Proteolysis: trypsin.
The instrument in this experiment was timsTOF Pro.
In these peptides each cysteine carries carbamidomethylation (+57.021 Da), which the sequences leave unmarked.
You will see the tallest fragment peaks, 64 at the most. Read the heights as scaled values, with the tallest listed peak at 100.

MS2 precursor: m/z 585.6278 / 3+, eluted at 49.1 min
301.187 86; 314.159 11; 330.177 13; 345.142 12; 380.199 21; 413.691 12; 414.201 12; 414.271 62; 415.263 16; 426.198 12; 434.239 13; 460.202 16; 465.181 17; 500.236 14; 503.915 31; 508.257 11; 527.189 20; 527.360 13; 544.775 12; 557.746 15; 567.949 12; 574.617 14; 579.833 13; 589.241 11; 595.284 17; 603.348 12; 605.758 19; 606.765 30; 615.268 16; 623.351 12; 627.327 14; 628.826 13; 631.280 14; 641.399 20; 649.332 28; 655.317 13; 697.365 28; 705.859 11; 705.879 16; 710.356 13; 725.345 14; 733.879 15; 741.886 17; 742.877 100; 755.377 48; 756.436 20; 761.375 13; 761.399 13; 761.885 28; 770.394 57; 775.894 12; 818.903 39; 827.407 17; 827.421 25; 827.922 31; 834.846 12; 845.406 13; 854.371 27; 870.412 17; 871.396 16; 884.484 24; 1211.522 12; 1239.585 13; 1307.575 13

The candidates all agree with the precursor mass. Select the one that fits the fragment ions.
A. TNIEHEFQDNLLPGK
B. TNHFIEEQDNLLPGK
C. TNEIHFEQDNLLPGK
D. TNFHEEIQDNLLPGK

Choose C, TNEIHFEQDNLLPGK. Counting the matched b and y ions gives 13 for A, 11 for B, 15 for C and 11 for D.

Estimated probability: 99%
Fragment assignments: y3 = 301.187, b3 = 345.142, y4 = 414.271, y8-NH3^2 = 434.239, b8^2 = 500.236, y5 = 527.360, b9^2 = 557.746, b5 = 595.284, b10-H2O^2 = 605.758, y6 = 641.399, y11^2 = 649.332, y12-NH3^2 = 697.365, y12^2 = 705.879, y7 = 756.436, y13-H2O^2 = 761.399, y13-NH3^2 = 761.885, y13^2 = 770.394, y14-NH3^2 = 818.903, y14^2 = 827.421, y14^2 M+1 = 827.922, b7-NH3 = 854.371, b7 = 871.396, y8 = 884.484